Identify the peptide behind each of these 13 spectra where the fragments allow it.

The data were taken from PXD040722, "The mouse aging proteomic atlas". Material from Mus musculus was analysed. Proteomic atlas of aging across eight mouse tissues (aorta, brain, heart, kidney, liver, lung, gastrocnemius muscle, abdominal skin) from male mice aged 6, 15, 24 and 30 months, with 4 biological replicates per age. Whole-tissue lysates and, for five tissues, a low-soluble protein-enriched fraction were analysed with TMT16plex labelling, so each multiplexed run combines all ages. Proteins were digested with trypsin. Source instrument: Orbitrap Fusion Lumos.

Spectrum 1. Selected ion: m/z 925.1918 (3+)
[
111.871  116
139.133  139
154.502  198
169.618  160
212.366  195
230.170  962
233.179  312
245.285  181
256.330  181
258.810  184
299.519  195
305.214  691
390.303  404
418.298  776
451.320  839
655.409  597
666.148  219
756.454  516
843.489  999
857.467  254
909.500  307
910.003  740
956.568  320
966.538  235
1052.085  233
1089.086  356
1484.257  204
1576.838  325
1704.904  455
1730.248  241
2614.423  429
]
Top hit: (+304.21)-ISW(+31.99)YK(+304.21)EEQLLSTGFK(+304.21)
Match probability: 85%
Modified residues: a TMTpro tag on the N-terminus, dioxidation on W3, a TMTpro tag on K5 and a TMTpro tag on K15
Formula: C110[13C]21H204N22[15N]6O36
Peak assignments: 451.320 [y1 +K(+304.21)], 655.409 [y3 +GF], 756.454 [y4 +T], 843.489 [y5 +S], 956.568 [y6 +L], 418.298 [b1 +(+304.21)-I], 1576.838 [b7], 1704.904 [b8 +Q], 909.500 [b9^2 +L], 390.303 [a1], 305.214 [cleaved tag]

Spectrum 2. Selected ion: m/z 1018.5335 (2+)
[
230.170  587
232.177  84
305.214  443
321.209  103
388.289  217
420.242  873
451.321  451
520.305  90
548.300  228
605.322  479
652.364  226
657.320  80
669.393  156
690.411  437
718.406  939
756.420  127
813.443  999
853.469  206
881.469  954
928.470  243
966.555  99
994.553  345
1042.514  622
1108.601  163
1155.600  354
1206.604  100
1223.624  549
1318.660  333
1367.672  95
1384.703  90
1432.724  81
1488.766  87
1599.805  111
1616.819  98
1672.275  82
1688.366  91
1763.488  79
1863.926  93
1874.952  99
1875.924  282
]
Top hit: (+304.21)-DQGLYINDGSW(+31.99)K(+304.21)
Match probability: 90%
Modified residues: a TMTpro tag on the N-terminus, dioxidation on W11 and a TMTpro tag on K12
Formula: C78[13C]14H140N18[15N]4O29
Peak assignments: 451.321 [y1 +K(+304.21)], 669.393 [y2 +W(+31.99)], 756.420 [y3 +S], 813.443 [y4 +G], 928.470 [y5 +D], 1042.514 [y6 +N], 1155.600 [y7 +I], 1318.660 [y8 +Y], 1488.766 [y10 +GL], 1616.819 [y11 +Q], 420.242 [b1 +(+304.21)-D], 548.300 [b2 +Q], 605.322 [b3 +G], 718.406 [b4 +L], 881.469 [b5 +Y], 994.553 [b6 +I], 1108.601 [b7 +N], 1223.624 [b8 +D], 1367.672 [b10 +GS], 652.364 [y2-17], 1599.805 [y11-17], 1206.604 [b8-17], 520.305 [a2], 690.411 [a4], 853.469 [a5], 966.555 [a6], 305.214 [cleaved tag]

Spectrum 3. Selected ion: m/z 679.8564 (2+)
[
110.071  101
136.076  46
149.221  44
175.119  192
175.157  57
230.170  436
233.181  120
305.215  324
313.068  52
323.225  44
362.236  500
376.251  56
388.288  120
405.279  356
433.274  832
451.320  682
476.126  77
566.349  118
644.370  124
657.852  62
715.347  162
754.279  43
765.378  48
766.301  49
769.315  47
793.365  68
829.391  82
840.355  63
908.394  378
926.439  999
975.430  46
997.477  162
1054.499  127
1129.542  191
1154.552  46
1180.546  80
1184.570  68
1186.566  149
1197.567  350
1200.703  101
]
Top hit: [+304.2071]-GAPNC[+45.9877]DK[+304.2071]
Match probability: 90%
Peak assignments: 451.320 [y1 +K[+304.2071]], 566.349 [y2 +D], 715.347 [y3 +C[+45.9877]], 829.391 [y4 +N], 926.439 [y5 +P], 997.477 [y6 +A], 362.236 [b1 +[+304.2071]-G], 433.274 [b2 +A], 644.370 [b4 +PN], 793.365 [b5 +C[+45.9877]], 908.394 [b6 +D], 405.279 [a2], 476.126 [int(PNC[+45.9877]D)], 305.215 [cleaved tag]

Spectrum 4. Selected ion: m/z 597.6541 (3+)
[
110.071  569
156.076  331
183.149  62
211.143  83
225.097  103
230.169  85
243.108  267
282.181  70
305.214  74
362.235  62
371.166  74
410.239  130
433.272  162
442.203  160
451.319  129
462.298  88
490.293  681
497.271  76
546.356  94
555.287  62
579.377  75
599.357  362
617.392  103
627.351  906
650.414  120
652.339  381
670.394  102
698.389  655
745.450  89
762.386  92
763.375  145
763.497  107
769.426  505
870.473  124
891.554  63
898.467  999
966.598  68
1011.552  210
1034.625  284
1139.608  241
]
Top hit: (+304.21)-GQHAAEIQPLAQSH
Match probability: 99%
Modified residues: a TMTpro tag on the N-terminus
Formula: C71[13C]7H124N22[15N]2O24
Peak assignments: 156.076 [y1 +H], 243.108 [y2 +S], 371.166 [y3 +Q], 442.203 [y4 +A], 555.287 [y5 +L], 652.339 [y6 +P], 362.235 [b1 +(+304.21)-G], 490.293 [b2 +Q], 627.351 [b3 +H], 698.389 [b4 +A], 769.426 [b5 +A], 898.467 [b6 +E], 1011.552 [b7 +I], 1139.608 [b8 +Q], 225.097 [y2-18], 762.386 [y7-18], 763.375 [y7-17], 497.271 [b7-18^2], 462.298 [a2], 599.357 [a3], 670.394 [a4], 870.473 [a6], 183.149 [int(PL-28)], 211.143 [int(PL)], 282.181 [int(PLA)], 410.239 [int(QPLA)], 110.071 [imm. H], 305.214 [cleaved tag]

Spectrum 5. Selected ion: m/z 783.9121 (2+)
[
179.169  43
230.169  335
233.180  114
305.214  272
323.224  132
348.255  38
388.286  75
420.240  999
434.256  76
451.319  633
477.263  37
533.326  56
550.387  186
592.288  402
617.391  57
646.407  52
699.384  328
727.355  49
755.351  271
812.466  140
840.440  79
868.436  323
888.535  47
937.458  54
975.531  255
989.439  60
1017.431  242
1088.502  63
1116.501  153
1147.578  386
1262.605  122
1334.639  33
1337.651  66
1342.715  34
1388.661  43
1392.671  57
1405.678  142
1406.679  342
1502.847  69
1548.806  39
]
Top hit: [+304.2071]-N[+0.9840]GDYLC[+45.9877]VK[+304.2071]
Match probability: 90%
Peak assignments: 451.319 [y1 +K[+304.2071]], 550.387 [y2 +V], 699.384 [y3 +C[+45.9877]], 812.466 [y4 +L], 975.531 [y5 +Y], 1147.578 [y7 +GD], 420.240 [b1 +[+304.2071]-N[+0.9840]], 477.263 [b2 +G], 592.288 [b3 +D], 755.351 [b4 +Y], 868.436 [b5 +L], 1017.431 [b6 +C[+45.9877]], 1116.501 [b7 +V], 727.355 [a4], 840.440 [a5], 989.439 [a6], 1088.502 [a7], 305.214 [cleaved tag]

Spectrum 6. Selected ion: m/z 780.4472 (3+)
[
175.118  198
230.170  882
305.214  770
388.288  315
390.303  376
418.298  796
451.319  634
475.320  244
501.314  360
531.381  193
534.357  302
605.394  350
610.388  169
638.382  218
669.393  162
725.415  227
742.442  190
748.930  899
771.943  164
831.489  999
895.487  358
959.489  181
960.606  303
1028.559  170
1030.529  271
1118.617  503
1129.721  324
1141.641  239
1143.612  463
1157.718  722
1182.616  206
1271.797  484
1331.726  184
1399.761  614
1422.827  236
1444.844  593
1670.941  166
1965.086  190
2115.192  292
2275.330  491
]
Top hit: (+304.21)-LGYSK(+304.21)PW(+3.99)PEAM(+15.99)K(+304.21)
Match probability: 90%
Modified residues: a TMTpro tag on the N-terminus, a TMTpro tag on K5, oxidation to kynurenine on W7, oxidation on M11 and a TMTpro tag on K12
Formula: C89[13C]21H174N18[15N]6O28S
Peak assignments: 451.319 [y1 +K(+304.21)], 669.393 [y3 +AM(+15.99)], 895.487 [y5 +PE], 1182.616 [y7 +PW(+3.99)], 418.298 [b1 +(+304.21)-L], 475.320 [b2 +G], 638.382 [b3 +Y], 725.415 [b4 +S], 1157.718 [b5 +K(+304.21)], 1444.844 [b7 +PW(+3.99)], 1670.941 [b9 +PE], 534.357 [y2-64], 605.394 [y3-64], 831.489 [y5-64], 1118.617 [y7-64], 390.303 [a1], 610.388 [a3], 1129.721 [a5], 305.214 [cleaved tag]

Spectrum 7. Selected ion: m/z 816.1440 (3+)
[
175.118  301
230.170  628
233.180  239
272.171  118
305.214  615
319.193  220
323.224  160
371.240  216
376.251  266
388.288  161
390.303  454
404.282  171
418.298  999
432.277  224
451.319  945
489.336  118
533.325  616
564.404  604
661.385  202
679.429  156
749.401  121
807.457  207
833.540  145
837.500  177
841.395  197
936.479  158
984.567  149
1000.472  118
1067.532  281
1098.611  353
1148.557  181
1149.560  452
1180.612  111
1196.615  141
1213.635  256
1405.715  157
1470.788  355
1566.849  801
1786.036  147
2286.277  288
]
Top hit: (+304.21)-AIGDVAEGRPELTPTAIK(+304.21)
Match probability: 90%
Modified residues: a TMTpro tag on the N-terminus and a TMTpro tag on K18
Formula: C96[13C]14H186N24[15N]4O33
Peak assignments: 451.319 [y1 +K(+304.21)], 564.404 [y2 +I], 833.540 [y5 +PTA], 1786.036 [y14], 376.251 [b1 +(+304.21)-A], 489.336 [b2 +I], 661.385 [b4 +GD], 305.214 [cleaved tag]

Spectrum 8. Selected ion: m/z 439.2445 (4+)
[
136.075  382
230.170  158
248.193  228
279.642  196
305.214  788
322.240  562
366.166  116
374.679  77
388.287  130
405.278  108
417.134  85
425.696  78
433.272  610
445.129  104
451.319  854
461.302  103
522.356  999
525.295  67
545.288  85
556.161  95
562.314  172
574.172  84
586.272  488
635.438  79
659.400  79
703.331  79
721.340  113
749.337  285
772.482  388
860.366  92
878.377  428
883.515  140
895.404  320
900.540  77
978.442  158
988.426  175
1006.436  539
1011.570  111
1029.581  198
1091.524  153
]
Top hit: (+304.21)-QEYEQLIAK(+304.21) and an aluminium ion in place of three protons (+23.958 Da), position not fixed by the fragments
Match probability: 90%
Peak assignments: 451.319 [y1 +K(+304.21)], 522.356 [y2 +A], 635.438 [y3 +I], 433.272 [b1 +(+304.21)-Q], 586.272 [b2 +E(+23.96)], 749.337 [b3 +Y], 878.377 [b4 +E], 1006.436 [b5 +Q], 860.366 [b4-18], 988.426 [b5-18], 405.278 [a1], 721.340 [a3], 978.442 [a5], 574.172 [int(E(+23.96)YEQ)], 136.075 [imm. Y], 305.214 [cleaved tag]

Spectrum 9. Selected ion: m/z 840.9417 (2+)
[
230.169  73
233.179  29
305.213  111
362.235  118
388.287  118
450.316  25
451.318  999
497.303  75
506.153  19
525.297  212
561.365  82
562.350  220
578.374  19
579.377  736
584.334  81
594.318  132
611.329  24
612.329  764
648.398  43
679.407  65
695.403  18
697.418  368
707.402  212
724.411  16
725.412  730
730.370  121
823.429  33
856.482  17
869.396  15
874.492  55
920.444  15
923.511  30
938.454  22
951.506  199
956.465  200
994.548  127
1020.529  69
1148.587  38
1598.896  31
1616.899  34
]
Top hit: [+304.2071]-GYSIPEC[+47.9847]QK[+304.2071]
Match probability: 40%
Peak assignments: 451.318 [y1 +K[+304.2071]], 579.377 [y2 +Q], 730.370 [y3 +C[+47.9847]], 956.465 [y5 +PE], 362.235 [b1 +[+304.2071]-G], 525.297 [b2 +Y], 612.329 [b3 +S], 725.412 [b4 +I], 951.506 [b6 +PE], 561.365 [y2-18], 562.350 [y2-17], 938.454 [y5-18], 594.318 [b3-18], 707.402 [b4-18], 497.303 [a2], 584.334 [a3], 697.418 [a4], 923.511 [a6], 506.153 [int(PEC[+47.9847]Q)], 305.213 [cleaved tag]

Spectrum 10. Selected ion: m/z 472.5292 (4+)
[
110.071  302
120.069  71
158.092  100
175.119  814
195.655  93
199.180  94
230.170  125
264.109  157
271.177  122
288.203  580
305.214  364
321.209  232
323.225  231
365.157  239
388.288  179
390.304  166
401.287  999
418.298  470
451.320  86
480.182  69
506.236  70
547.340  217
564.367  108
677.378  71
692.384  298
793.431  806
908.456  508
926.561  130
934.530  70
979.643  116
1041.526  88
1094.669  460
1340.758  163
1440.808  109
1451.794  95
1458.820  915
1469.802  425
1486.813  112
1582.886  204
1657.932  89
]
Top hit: (+304.21)-IEK(+304.21)DTD(-18.01)GHLIR
Match probability: 85%
Modified residues: a TMTpro tag on the N-terminus, a TMTpro tag on K3 and dehydration on D6
Formula: C71[13C]14H141N19[15N]4O24
Peak assignments: 175.119 [y1 +R], 288.203 [y2 +I], 401.287 [y3 +L], 692.384 [y6 +D(-18.01)GH], 793.431 [y7 +T], 908.456 [y8 +D], 1340.758 [y9 +K(+304.21)], 1469.802 [y10 +E], 418.298 [b1 +(+304.21)-I], 547.340 [b2 +E], 979.643 [b3 +K(+304.21)], 1094.669 [b4 +D], 1486.813 [b8], 158.092 [y1-17], 271.177 [y2-17], 1451.794 [y10-18], 390.304 [a1], 1458.820 [a8], 677.378 [int(EK(+304.21)D)], 110.071 [imm. H], 305.214 [cleaved tag]

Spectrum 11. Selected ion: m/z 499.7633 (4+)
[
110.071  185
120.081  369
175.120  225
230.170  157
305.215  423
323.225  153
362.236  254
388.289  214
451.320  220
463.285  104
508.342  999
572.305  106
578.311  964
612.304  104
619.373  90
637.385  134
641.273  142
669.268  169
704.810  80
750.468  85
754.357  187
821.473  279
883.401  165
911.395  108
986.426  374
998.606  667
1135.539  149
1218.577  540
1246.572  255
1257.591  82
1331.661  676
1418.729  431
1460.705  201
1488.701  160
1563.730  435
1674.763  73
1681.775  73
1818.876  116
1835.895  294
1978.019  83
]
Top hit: not identified

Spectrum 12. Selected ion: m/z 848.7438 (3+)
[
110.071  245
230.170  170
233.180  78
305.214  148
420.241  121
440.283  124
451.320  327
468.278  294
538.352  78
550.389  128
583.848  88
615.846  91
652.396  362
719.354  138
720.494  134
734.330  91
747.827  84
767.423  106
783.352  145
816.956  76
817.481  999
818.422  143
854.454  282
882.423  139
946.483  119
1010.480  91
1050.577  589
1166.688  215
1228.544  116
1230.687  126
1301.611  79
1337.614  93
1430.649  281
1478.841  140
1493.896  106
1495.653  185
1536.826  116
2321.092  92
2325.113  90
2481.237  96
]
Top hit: (+304.21)-DSM(+15.99)EVQW(+31.99)HEPVSDGGSK(+304.21)
Match probability: 90%
Modified residues: a TMTpro tag on the N-terminus, oxidation on M3, dioxidation on W7 and a TMTpro tag on K17
Formula: C95[13C]14H168N24[15N]4O39S
Peak assignments: 451.320 [y1 +K(+304.21)], 538.352 [y2 +S], 652.396 [y4 +GG], 767.423 [y5 +D], 854.454 [y6 +S], 1050.577 [y8 +PV], 420.241 [b1 +(+304.21)-D], 783.352 [b4 +SM(+15.99)E], 882.423 [b5 +V], 1010.480 [b6 +Q], 1228.544 [b7 +W(+31.99)], 747.827 [b9^2 +HE], 719.354 [b4-64], 818.422 [b5-64], 946.483 [b6-64], 1301.611 [b8-64], 1430.649 [b9-64], 110.071 [imm. H], 305.214 [cleaved tag]

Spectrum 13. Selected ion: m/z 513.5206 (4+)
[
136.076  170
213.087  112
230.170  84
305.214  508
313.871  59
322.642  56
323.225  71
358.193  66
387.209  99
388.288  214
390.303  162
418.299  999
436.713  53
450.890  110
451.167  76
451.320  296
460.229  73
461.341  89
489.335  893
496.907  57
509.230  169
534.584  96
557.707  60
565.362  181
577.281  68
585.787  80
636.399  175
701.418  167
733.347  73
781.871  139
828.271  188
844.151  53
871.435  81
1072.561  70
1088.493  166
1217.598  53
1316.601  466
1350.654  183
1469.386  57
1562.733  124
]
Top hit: (+304.21)-LAPDYDALDVANK(+304.21) with a calcium ion in place of two protons (+37.947 Da); the site is not settled
Match probability: 90%
Peak assignments: 451.320 [y1 +K(+304.21)], 565.362 [y2 +N], 636.399 [y3 +A], 1350.654 [y9], 733.347 [y10^2 +D], 1562.733 [y11 +P], 781.871 [y11^2], 418.299 [b1 +(+304.21)-L], 489.335 [b2 +A], 701.418 [b4 +PD], 1088.493 [b7 +YD(+37.95)A], 1316.601 [b9 +LD], 585.787 [y8-17^2], 390.303 [a1], 461.341 [a2], 213.087 [int(PD)], 136.076 [imm. Y], 305.214 [cleaved tag]